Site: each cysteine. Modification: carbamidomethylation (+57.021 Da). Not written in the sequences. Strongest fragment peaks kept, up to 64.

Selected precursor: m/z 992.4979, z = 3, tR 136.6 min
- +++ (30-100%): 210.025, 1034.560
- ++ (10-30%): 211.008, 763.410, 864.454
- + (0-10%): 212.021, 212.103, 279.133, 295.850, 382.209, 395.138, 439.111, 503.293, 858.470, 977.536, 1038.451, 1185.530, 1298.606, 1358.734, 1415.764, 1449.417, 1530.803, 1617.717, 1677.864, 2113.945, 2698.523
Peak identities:
* 503.29 = y(5)
* 763.41 = y(7)
* 382.21 = y(7) 2+
* 864.45 = y(8)
* 977.54 = y(9)
* 1034.56 = y(10)
* 1358.73 = y(13)
* 1415.76 = y(14)
* 1530.80 = y(15)
* 1677.86 = y(16)
* 395.14 = b(3)
* 1038.45 = b(9)
* 1185.53 = b(10)
* 1298.61 = b(11)
* 1617.72 = b(14)
* 212.10 = internal PN
Ranked matches:
1) YCALKDASEFIFDGPNLGITPYGGLTR (prob. 90%)
Mods: only the fixed ones
Molecular formula: C135H203N33O41S
Precursor error: +6.2 ppm
Bond coverage: 12 of 26
Measured neutral mass: 2974.472 Da
Order not shown by the fragments: Y1-A3, L4-E9, P15-L17, P21-Y22, G23-R27

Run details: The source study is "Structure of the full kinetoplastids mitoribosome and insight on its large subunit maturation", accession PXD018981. Species listed for the study: Leishmania tarentolae and Trypanosoma cruzi cruzi. The peptides result from digestion with trypsin. Acquisition was done on Q Exactive.